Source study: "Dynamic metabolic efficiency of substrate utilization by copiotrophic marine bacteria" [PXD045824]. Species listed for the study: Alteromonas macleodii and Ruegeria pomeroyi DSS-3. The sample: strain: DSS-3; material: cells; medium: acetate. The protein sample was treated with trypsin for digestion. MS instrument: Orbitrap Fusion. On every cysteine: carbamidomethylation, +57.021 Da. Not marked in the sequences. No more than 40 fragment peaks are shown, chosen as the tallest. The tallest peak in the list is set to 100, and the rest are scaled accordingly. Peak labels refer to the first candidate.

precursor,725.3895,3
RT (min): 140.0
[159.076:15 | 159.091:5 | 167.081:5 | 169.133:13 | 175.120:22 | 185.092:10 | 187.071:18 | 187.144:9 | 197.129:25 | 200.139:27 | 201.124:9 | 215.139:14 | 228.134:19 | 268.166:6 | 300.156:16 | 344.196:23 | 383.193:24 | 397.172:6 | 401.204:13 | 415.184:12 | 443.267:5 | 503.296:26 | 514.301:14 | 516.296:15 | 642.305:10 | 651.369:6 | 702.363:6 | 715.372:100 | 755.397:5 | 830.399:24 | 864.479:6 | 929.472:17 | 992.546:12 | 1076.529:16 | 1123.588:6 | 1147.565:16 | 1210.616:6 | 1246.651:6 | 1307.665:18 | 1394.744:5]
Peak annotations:
- y1 +R, 175.120
- y4 +QTV, 503.296
- y6 +PD, 715.372
- y7 +D, 830.399
- y8 +V, 929.472
- y9 +F, 1076.529
- y10 +A, 1147.565
- y11 +V, 1246.651
- b2 +DA, 187.071
- b3 +I, 300.156
- b4 +T, 401.204
- b4-H2O, 383.193
- a2, 159.076
- internal PV-CO, 169.133
- internal IT-CO, 187.144
- internal PV, 197.129
- internal TV, 201.124
- internal IT, 215.139
- internal APV, 268.166
- internal PVF, 344.196
- internal PVFV, 443.267
- internal PVFVA, 514.301
Call: DAITIAPVFVAFVDPDQTVR, confident
PTMs: none; Calculated monoisotopic mass: 2173.1419 Da; Neutral mass: 2173.147 Da; Order not shown by the fragments: D1-A2, I5-F9, P15-D16, Q17-V19
Likely also present: NIEGLDILPSMGANVYDILK (3+, m/z 725.72): b2 228.134, y5 651.369, b7 755.397, y7 864.479, y9 992.546, y10 1123.588, y11 1210.616, y12 1307.665